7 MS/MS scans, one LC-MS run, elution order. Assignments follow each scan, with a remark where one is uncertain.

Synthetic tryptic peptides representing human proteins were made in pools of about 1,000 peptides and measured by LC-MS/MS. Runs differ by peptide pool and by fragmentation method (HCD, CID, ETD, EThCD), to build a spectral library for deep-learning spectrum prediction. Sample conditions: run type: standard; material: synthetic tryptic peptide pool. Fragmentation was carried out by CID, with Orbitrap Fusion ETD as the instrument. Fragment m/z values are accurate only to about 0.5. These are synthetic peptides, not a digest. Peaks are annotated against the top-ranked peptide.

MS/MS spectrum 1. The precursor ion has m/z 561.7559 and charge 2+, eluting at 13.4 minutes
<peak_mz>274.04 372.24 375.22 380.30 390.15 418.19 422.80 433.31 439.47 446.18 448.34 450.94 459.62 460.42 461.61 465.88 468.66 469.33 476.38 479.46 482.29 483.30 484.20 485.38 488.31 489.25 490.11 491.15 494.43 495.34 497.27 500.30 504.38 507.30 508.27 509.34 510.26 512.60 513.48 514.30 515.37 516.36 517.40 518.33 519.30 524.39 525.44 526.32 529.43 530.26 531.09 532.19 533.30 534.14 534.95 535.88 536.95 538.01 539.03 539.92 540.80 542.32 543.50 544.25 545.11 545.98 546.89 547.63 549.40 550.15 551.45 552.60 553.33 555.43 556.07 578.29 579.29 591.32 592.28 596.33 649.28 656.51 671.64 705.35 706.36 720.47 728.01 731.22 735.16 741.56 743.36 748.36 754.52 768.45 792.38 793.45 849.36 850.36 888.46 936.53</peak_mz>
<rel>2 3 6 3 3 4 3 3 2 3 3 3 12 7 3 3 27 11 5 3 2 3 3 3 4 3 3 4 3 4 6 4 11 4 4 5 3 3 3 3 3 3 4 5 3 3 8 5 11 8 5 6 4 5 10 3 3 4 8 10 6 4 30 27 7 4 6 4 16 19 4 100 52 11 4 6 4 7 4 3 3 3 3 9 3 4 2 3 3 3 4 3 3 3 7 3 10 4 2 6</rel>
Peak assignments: 552.60 -> p-H2O^2 | 468.66 -> y9^2 | 504.38 -> y4 or y10^2 | 849.36 -> y8 | 705.35 -> y6 | 792.38 -> y7 | 375.22 -> y3 | 936.53 -> y9 | 532.19 -> b6 | 850.36 -> y8 iso1 | 418.19 -> b5 | 706.36 -> y6 iso1 | 793.45 -> y7 iso1 | 748.36 -> b8 | 731.22 -> b8-NH3 | 274.04 -> b3
Best candidate: DASGSNSESLR
P(correct): 0.99
Lower-ranked matches: none
Modifications: none
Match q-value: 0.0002

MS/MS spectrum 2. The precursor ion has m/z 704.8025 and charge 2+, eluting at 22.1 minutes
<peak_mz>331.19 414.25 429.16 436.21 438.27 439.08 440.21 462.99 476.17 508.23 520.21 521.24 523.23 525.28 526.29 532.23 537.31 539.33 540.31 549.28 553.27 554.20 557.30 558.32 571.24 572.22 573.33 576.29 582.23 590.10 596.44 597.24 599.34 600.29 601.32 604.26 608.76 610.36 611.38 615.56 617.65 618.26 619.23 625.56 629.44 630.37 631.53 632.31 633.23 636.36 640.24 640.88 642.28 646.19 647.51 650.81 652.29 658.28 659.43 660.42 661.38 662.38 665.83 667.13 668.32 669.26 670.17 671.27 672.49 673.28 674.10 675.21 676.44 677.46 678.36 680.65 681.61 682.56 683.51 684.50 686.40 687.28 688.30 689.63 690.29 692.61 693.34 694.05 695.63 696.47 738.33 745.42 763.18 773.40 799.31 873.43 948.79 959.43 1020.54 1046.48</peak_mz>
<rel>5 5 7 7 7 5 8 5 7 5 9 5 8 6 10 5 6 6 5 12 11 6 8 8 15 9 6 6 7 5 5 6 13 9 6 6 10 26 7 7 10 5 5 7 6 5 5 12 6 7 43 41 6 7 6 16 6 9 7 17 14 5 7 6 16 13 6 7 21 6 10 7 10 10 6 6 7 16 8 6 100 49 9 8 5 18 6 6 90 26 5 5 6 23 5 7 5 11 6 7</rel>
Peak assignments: 695.63 -> p-H2O^2 | 610.36 -> y6 | 773.40 -> y7 | 959.43 -> y8 | 523.23 -> y5 | 611.38 -> y6 iso1 | 436.21 -> y4 | 1046.48 -> y9 | 636.36 -> b6 | 799.31 -> b7 | 331.19 -> y3-H2O
Best candidate: SSTSSWYSSSSSR
P(correct): 0.98
Lower-ranked matches: none
Modifications: none
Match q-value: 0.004

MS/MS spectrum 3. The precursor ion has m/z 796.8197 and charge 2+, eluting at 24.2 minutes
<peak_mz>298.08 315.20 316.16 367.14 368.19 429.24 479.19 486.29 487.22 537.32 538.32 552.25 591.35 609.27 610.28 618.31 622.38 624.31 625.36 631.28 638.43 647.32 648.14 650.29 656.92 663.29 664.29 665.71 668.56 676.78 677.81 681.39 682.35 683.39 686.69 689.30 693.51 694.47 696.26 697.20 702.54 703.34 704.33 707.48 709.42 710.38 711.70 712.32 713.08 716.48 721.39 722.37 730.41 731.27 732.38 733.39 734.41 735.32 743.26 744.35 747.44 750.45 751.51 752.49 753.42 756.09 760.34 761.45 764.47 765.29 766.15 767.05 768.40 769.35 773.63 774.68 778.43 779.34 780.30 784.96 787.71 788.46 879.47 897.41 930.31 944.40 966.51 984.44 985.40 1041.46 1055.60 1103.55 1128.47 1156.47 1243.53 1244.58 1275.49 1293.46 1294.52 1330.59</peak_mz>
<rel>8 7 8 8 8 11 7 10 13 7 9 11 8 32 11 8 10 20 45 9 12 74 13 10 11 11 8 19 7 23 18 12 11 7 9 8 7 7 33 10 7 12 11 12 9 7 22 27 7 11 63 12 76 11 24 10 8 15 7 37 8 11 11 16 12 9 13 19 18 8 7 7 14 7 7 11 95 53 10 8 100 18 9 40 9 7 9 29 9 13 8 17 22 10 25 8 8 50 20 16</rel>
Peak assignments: 787.71 -> p-H2O^2 | 730.41 -> b14^2 | 647.32 -> y12^2 | 1293.46 -> y12 | 897.41 -> b8 | 696.26 -> y7 | 609.27 -> y6 | 984.44 -> b9 | 1243.53 -> b12 | 732.38 -> b7-H2O | 1128.47 -> b11 | 1294.52 -> y12 iso1 | 1330.59 -> b13 | 768.40 -> y14^2 | 1041.46 -> b10 | 552.25 -> y5 | 610.28 -> y6 iso1 | 663.29 -> b6 | 750.45 -> b7 | 733.39 -> b7-H2O iso1 | 697.20 -> y7 iso1 | 930.31 -> y9 | 966.51 -> b9-H2O | 985.40 -> b9 iso1 | 879.47 -> b8-H2O | 1244.58 -> b12 iso1 | 1275.49 -> y12-H2O
Best candidate: GLEPEHSFSGSDSED
P(correct): 0.99
Lower-ranked matches: none
Modifications: none
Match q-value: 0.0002

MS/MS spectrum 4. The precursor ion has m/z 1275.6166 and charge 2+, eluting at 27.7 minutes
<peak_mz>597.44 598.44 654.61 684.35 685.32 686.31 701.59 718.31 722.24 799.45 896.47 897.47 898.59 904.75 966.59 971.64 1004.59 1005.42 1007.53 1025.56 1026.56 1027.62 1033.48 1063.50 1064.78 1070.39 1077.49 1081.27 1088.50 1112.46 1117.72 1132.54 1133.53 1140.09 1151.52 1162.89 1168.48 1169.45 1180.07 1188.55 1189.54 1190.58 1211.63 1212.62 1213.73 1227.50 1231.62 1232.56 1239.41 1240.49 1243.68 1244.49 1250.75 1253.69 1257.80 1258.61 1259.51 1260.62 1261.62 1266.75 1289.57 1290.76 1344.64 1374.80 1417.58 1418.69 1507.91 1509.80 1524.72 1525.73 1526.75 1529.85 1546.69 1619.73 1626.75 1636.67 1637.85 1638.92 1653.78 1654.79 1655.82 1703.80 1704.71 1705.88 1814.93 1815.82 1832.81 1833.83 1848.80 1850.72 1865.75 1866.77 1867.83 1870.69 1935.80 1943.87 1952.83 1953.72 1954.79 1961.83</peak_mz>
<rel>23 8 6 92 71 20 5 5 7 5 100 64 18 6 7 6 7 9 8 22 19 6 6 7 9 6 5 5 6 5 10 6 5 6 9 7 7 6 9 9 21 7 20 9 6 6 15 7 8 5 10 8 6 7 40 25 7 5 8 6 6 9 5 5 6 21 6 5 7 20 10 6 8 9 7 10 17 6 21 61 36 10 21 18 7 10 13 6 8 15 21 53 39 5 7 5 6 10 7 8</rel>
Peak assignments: 896.47 -> y8 | 684.35 -> y6 | 897.47 -> y8 iso1 | 1654.79 -> b14 | 1866.77 -> b16 | 1867.83 -> b16 iso1 | 1655.82 -> b14 iso1 | 597.44 -> y5 | 1025.56 -> y9 | 1704.71 -> y15 | 1418.69 -> y12 | 1211.63 -> y21^2 | 1525.73 -> b13 | 1705.88 -> y15 iso1 | 1637.85 -> b14-NH3 | 1832.81 -> y16 | 1526.75 -> b13 iso1 | 1243.68 -> b11-H2O | 1815.82 -> y16-NH3 | 1188.55 -> y10 | 1244.49 -> b11-H2O iso1 | 1848.80 -> b16-H2O | 1546.69 -> y13 | 598.44 -> y5 iso1 | 1007.53 -> y9-H2O | 1261.62 -> b11 | 1935.80 -> b17-H2O | 1626.75 -> a14 | 1004.59 -> b9 | 1814.93 -> y16-H2O | 1132.54 -> b10 | 1638.92 -> b14-NH3 iso1 | 1289.57 -> y11 | 1266.75 -> p-H2O^2 | 1833.83 -> y16 iso1 | 718.31 -> b6 | 799.45 -> y7 | 1943.87 -> y17-NH3 | 1133.53 -> b10 iso1 | 1344.64 -> b12-H2O
Best candidate: KNTVFQQGTQQ(+0.98)TYEPDSPPEVR
P(correct): 0.75
Lower-ranked matches: KNTVFQQGTQ(+0.98)QTYEPDSPPEVR (prob. 0.10)
Localization is not certain.

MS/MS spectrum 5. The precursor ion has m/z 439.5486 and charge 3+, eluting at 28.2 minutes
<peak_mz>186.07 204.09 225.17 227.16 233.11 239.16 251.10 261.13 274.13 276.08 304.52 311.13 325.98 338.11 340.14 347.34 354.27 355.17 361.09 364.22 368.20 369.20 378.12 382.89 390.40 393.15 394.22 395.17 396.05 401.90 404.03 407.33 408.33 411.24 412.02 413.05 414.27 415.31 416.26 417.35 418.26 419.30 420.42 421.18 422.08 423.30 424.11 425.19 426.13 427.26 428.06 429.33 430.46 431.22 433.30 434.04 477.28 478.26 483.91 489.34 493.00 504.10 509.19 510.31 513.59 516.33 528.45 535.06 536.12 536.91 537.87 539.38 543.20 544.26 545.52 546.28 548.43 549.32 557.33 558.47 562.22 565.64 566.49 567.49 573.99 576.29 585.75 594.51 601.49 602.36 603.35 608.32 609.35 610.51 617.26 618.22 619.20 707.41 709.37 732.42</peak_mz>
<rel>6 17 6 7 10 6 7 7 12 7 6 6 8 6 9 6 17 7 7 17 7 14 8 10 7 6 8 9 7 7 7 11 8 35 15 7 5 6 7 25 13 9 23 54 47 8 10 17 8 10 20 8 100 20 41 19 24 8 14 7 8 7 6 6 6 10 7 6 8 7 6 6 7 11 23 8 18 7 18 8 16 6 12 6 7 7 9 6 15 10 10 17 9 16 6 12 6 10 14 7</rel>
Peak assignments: 421.18 -> y7^2 | 477.28 -> b4 | 557.33 -> b9^2 | 204.09 -> y2 | 608.32 -> b5 | 562.22 -> y5 | 610.51 -> y10^2 | 709.37 -> y6 | 585.75 -> b10^2 | 340.14 -> b3 | 609.35 -> b5 iso1 | 378.12 -> b6^2 | 493.00 -> b8^2 | 478.26 -> b4 iso1 | 227.16 -> b2
Best candidate: PELHMFQTEGK
P(correct): 0.99
Lower-ranked matches: none
Modifications: none
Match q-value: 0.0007

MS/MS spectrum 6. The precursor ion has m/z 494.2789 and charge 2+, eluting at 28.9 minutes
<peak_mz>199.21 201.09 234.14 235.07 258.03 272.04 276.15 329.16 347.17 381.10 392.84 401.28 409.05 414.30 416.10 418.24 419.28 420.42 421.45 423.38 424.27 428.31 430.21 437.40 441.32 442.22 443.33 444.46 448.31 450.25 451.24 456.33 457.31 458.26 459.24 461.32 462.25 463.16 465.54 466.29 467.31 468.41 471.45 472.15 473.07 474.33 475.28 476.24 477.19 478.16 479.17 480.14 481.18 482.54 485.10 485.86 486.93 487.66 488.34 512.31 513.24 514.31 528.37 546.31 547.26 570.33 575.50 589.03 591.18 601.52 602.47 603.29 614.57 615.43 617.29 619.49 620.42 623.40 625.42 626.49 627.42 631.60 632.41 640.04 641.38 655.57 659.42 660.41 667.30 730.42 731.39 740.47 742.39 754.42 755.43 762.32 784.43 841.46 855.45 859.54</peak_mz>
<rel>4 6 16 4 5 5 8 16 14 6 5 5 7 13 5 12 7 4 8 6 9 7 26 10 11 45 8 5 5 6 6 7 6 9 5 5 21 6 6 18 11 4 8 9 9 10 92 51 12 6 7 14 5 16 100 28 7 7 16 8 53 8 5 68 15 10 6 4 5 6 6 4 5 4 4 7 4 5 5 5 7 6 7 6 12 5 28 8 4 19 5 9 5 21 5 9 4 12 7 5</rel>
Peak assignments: 485.10 -> p-H2O^2 | 475.28 -> y5 | 546.31 -> y6 | 513.24 -> b6 | 442.22 -> b5 | 659.42 -> y7 | 430.21 -> y9^2 | 754.42 -> b9 | 730.42 -> y8 | 234.14 -> y2 | 329.16 -> b4 | 547.26 -> y6 iso1 | 347.17 -> y3 | 841.46 -> b10 | 418.24 -> y4 | 641.38 -> b8 or y7-H2O | 570.33 -> b7 | 458.26 -> y5-NH3 | 424.27 -> b5-H2O | 514.31 -> b6 iso1 | 443.33 -> b5 iso1 | 660.41 -> y7 iso1 | 859.54 -> y9 | 258.03 -> b3 | 731.39 -> y8 iso1 | 623.40 -> b8-H2O | 755.43 -> b9 iso1
Best candidate: GAEALAGALSK
P(correct): 0.99
Lower-ranked matches: none
Modifications: none
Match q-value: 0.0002

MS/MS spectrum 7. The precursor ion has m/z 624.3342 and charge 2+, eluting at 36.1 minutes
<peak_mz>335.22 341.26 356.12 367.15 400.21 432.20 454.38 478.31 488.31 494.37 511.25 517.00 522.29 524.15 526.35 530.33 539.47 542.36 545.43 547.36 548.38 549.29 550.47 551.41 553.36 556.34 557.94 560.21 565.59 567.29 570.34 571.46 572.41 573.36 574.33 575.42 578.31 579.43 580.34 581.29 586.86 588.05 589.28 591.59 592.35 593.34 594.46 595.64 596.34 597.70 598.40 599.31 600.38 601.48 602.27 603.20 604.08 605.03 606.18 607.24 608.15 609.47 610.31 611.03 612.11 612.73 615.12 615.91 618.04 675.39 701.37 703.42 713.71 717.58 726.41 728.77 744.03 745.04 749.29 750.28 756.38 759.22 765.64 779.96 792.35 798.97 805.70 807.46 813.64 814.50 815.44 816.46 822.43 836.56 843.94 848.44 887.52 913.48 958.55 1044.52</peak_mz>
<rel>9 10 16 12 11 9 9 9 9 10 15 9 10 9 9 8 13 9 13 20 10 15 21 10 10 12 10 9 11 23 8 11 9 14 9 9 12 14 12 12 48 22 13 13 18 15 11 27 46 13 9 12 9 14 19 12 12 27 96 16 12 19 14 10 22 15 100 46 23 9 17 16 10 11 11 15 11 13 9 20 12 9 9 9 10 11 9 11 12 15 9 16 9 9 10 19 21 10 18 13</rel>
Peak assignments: 615.12 -> p-H2O^2 | 586.86 -> b11^2 | 887.52 -> y8 | 547.36 -> y5 | 848.44 -> b8 | 958.55 -> y9 | 701.37 -> b7 | 816.46 -> y7 | 703.42 -> y6 | 1044.52 -> b10 | 400.21 -> y4 | 432.20 -> b5
Best candidate: M(+15.99)AAAALRFPVQG
P(correct): 0.99
Lower-ranked matches: none
Modifications: oxidation on M1
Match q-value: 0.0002